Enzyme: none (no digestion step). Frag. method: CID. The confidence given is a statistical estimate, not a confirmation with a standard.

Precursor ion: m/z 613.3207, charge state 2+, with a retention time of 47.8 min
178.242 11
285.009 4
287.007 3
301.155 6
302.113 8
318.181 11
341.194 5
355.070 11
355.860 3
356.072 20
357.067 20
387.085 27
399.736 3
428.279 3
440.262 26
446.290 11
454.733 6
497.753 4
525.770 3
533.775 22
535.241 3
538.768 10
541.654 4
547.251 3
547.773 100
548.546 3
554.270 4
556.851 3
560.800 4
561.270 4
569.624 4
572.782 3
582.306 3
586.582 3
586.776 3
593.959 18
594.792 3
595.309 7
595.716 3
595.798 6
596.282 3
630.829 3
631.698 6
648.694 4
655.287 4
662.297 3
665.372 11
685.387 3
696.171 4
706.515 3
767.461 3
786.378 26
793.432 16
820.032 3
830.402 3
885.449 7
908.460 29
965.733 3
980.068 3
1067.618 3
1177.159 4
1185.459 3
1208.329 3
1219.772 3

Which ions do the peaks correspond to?
302.11 (int. DW); 318.18 (y2); 341.19 (b3); 440.26 (b4); 454.73 (b8 2+); 538.77 (b9-H2O 2+); 547.77 (b9 2+); 560.80 (y9-H2O 2+); 561.27 (y4); 655.29 (int. PQQDW); 665.37 (b6); 786.38 (y6); 793.43 (b7); 885.45 (y7); 908.46 (b8)

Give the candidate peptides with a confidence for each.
{"SPRVPQQDWL": "99%"}

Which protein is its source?
Transcriptional regulator ERG (ERG, P11308), residues 48 to 57.

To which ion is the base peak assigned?
The signal at m/z 547.773 corresponds to b9 2+, namely the first 9 residues (SPRVPQQDW), charge 2+.

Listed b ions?
b3, b4, b6, b7, b8 and b9.

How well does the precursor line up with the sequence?
The expected m/z is 613.3198, making the error +1.4 ppm.